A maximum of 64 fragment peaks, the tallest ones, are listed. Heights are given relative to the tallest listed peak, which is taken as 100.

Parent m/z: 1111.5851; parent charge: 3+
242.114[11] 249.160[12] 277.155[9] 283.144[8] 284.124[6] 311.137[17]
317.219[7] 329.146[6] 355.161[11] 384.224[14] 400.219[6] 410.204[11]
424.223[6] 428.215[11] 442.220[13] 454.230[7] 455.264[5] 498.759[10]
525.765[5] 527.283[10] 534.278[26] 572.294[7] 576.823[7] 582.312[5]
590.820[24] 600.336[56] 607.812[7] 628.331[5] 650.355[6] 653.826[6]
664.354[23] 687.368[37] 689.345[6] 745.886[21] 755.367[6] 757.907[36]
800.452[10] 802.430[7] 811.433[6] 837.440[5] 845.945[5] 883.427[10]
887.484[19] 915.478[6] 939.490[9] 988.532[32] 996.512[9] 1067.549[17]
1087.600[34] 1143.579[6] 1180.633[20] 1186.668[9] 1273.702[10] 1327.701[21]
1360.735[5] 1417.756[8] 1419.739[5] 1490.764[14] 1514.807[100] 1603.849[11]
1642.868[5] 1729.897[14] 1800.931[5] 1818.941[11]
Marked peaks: 242.114 int PGS, 249.160 int YI-28, 277.155 int YI, 283.144 int FY-28, 284.124 int PGE, 311.137 int FY, 317.219 y3, 329.146 int PGSS, 355.161 int PGEA, 384.224 int PTK(+57.02), 424.223 int LFY, 428.215 int PGSSV, 454.230 int PGEAV, 455.264 int APTK(+57.02), 525.765 b9-17^2+, 527.283 int PGSSVV, 534.278 b9^2+, 582.312 b10-17^2+, 590.820 b10^2+, 600.336 y6, 664.354 b11^2+, 687.368 y7, 745.886 b12^2+, 755.367 int PTK(+57.02)NEQ, 757.907 y16^2+, 800.452 y8, 802.430 b13^2+, 811.433 b7, 845.945 b14^2+, 887.484 y9, 939.490 b8, 988.532 y10, 1067.549 b9, 1087.600 y11, 1180.633 b10, 1186.668 y12, 1273.702 y13, 1327.701 b11, 1360.735 y14, 1417.756 y15, 1490.764 b12, 1514.807 y16, 1603.849 b13, 1642.868 y17, 1729.897 y18, 1800.931 b15-18, 1818.941 b15
Sequence: IAPTK(+57.02)NEQQLFYISQPGSSVVTSLSPGEAVK
Chance of being right: 0.60
Lower-ranked matches: IAPTKNE(+57.02)QQLFYISQPGSSVVTSLSPGEAVK 0.10
The peaks do not settle the modification site.

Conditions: This sample is of Homo sapiens origin. The sample: material: purified recombinant MRN complex with ATM and DNA; strain: Expi293F (expression host); treatment: BS3 crosslinking with 80 bp dsDNA, ATP and ATM; extract: in-gel trypsin digest. The peptides result from digestion with trypsin. The mass spectrometer was Orbitrap Exploris 480. Note that fragments of known charge are reported as if singly charged.